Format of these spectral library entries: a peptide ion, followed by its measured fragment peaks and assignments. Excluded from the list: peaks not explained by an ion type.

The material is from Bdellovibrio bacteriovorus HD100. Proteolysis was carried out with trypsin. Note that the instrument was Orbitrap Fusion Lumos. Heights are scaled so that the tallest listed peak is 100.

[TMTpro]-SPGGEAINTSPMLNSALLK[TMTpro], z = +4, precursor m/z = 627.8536
```
305.213:17 = tag ion
392.247:17 = b_1
451.319:100 = y_1
461.306:15 = a_2
564.403:42 = y_2
603.342:12 = b_4
677.487:17 = y_3
732.384:32 = b_5
748.520:6 = y_4
803.419:42 = b_6
916.509:14 = b_7
949.603:7 = y_6
```
Posterior probability: 0.99